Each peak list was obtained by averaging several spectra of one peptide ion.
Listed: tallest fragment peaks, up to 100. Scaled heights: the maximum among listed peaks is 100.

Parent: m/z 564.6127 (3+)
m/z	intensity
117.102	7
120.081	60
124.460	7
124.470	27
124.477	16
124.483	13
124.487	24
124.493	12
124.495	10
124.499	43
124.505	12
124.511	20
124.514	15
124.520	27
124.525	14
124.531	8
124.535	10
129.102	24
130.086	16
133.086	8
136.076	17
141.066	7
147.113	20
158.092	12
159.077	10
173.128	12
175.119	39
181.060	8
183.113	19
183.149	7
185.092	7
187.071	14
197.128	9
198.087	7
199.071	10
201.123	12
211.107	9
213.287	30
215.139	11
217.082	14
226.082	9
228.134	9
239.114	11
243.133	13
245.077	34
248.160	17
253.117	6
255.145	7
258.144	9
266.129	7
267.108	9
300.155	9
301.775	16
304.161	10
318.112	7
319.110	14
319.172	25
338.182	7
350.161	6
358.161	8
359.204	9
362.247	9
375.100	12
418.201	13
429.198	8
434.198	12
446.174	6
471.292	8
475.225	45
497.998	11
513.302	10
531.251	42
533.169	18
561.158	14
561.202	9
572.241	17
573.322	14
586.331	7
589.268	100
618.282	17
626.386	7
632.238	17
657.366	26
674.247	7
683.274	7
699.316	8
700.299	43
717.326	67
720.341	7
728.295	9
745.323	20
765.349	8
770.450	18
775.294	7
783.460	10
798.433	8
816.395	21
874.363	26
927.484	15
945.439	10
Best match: KGEVVLGDEFSPDGSR
Confidence in the match: confident, 99%
PTMs: none; Formula: C72H114N20O27; Monoisotopic mass: 1690.8162 Da; Protein match: Phosphoribosylaminoimidazole-succinocarboxamide synthase (purC, P0A7D7)
Assignments: 120.081 (Imm-F); 531.251 (y5+); 175.119 (y1+); 319.172 (y3+); 770.450 (a8+); 618.282 (y6+); 927.484 (b9+); 434.198 (y4+); 513.302 (b5+); 798.433 (b8+); 765.349 (y7+); 626.386 (b6+); 266.129 (y5++)

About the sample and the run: Sample from Escherichia coli. Peptide fragmentation: HCD.